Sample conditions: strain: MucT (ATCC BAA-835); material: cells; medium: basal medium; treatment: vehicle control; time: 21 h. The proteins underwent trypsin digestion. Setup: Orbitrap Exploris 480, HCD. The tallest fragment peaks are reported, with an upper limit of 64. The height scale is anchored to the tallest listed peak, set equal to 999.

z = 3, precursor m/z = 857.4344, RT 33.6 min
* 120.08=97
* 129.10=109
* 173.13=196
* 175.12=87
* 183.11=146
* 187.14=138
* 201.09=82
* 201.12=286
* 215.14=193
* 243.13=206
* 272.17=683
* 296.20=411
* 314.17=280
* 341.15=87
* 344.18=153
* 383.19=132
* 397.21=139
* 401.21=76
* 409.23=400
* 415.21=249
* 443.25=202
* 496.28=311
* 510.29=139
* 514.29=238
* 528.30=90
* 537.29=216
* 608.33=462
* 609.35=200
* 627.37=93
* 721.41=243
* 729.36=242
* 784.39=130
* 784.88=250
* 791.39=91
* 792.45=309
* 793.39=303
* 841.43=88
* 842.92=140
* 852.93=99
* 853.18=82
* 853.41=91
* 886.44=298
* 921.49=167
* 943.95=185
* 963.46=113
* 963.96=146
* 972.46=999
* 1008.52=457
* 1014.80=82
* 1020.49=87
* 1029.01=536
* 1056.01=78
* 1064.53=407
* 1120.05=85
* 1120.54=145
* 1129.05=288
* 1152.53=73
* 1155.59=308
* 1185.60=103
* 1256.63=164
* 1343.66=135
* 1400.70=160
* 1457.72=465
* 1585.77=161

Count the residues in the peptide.
A total of 25 residues.

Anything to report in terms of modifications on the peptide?
Nope.

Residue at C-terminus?
It is arginine (R).

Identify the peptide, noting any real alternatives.
VTIEALGDSVQGGSTFSEALAQHPR
Match probability: 0.99
Other candidates: -

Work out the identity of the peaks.
m/z 175.12: y1
m/z 272.17: y2
m/z 409.23: y3
m/z 537.29: y4
m/z 608.33: y5
m/z 721.41: y6
m/z 792.45: y7
m/z 921.49: y8
m/z 1008.52: y9
m/z 1155.59: y10
m/z 1256.63: y11
m/z 1343.66: y12
m/z 1400.70: y13
m/z 1457.72: y14
m/z 729.36: y14^2+
m/z 1585.77: y15
m/z 793.39: y15^2+
m/z 842.92: y16^2+
m/z 943.95: y18^2+
m/z 972.46: y19^2+
m/z 1029.01: y20^2+
m/z 1064.53: y21^2+
m/z 1129.05: y22^2+
m/z 1185.60: y23^2+
m/z 201.12: b2
m/z 443.25: b4
m/z 514.29: b5
m/z 627.37: b6
m/z 784.39: y15-18^2+
m/z 784.88: y15-17^2+
m/z 963.46: y19-18^2+
m/z 963.96: y19-17^2+
m/z 1020.49: y20-17^2+
m/z 1056.01: y21-17^2+
m/z 1120.05: y22-18^2+
m/z 1120.54: y22-17^2+
m/z 183.11: b2-18
m/z 296.20: b3-18
m/z 496.28: b5-18
m/z 173.13: a2
m/z 187.14: internal-TI-28
m/z 201.09: internal-EA
m/z 215.14: internal-TI
m/z 243.13: internal-IE
m/z 314.17: internal-IEA
m/z 344.18: internal-TIE
m/z 401.21: internal-SEAL
m/z 120.08: F immonium

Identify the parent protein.
Type II secretion system protein (Amuc_1584, B2ULL7), residues 114 to 138.